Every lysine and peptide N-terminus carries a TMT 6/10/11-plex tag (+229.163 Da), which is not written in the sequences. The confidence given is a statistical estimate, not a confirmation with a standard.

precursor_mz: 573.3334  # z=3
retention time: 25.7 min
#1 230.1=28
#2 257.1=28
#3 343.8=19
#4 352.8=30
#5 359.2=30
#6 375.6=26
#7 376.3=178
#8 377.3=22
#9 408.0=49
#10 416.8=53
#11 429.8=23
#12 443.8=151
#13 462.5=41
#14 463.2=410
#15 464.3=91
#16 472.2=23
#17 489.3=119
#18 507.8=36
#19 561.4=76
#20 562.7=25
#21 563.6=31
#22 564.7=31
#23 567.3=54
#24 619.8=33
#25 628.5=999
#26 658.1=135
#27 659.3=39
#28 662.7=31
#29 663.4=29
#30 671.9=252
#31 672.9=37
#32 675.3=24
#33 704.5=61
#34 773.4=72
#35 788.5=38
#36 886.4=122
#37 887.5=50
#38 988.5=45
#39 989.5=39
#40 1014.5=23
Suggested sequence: ESNVGGIQQLSK, confident
Formula: C68[13C]8H130N18[15N]2O24; Error: +0.5 ppm; Matched intensity: 71%; Bonds covered: 5 of 11; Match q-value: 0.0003; From protein: Chromodomain-helicase-DNA-binding protein 9 (CHD9, Q3L8U1); Protein positions: 1338-1349; Order not fixed by the main ion series: E1-G6, Q9-L10
Identified fragments: y4++ = 352.8 | y1 = 376.3 | y1 iso1 = 377.3 | y5++ = 416.8 | b7++ = 443.8 | y2 = 463.2 | y2 iso1 = 464.3 | b8++ = 507.8 | b10++ = 628.5 | b11++ = 671.9 | y4 = 704.5 | b6 = 773.4 | b7 = 886.4 | b7 iso1 = 887.5 | b8 = 1014.5

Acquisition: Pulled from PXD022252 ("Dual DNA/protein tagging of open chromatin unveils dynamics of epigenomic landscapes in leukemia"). Organism(s): Homo sapiens. Sample details: material: nuclear lysate; extract: streptavidin enrichment of biotin-tagged chromatin proteins. Enzyme used for proteolysis: trypsin. Instrument = LTQ Orbitrap; fragmentation = CID. Fragments were measured at unit resolution, so match them within 0.5 m/z.